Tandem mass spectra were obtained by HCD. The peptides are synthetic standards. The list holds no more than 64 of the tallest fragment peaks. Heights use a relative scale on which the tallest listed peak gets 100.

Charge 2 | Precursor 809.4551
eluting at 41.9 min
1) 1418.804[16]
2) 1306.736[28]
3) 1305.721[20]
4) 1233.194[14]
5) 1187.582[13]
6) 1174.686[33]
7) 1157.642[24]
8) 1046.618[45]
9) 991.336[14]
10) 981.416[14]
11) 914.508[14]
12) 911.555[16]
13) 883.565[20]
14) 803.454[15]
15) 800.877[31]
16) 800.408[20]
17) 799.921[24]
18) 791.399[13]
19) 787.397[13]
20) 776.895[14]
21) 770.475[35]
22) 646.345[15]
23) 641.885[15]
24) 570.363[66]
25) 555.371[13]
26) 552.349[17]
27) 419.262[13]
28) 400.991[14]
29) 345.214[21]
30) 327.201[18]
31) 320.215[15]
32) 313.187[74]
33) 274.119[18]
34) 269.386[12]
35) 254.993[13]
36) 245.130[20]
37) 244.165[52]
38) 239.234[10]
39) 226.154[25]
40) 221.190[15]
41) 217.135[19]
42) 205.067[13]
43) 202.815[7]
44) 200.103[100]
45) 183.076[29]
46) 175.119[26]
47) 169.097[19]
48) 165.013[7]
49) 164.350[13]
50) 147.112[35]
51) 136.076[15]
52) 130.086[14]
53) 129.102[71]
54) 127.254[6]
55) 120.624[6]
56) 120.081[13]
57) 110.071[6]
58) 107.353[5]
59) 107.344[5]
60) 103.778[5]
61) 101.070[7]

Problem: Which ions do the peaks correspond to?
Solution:
y(1) 147.11
y(2) 244.17
y(3) 345.21
y(5) 570.36
y(7) 770.48
y(8) 883.57
y(9) 1046.62
y(10) 1174.69
y(11) 1305.72
y(12) 1418.80
b(2) 200.10
b(3) 313.19
y(1)-H2O 129.10
y(1)-NH3 130.09
y(2)-H2O 226.15
y(3)-H2O 327.20
y(5)-H2O 552.35
b(2)-NH3 183.08
internal-LM-CO 217.14
internal-LM 245.13
Q immonium 101.07
Y immonium 136.08

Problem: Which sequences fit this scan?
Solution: AQLMQYLSLPKTPK
Confidence: 99%

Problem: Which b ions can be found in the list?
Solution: b2 and b3.

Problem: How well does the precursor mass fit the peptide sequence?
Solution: Expected m/z 809.4553; deviation -0.2 ppm.

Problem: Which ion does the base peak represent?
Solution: You are looking at b(2) at m/z 200.103, which corresponds to the first 2 residues (AQ), charge 1+.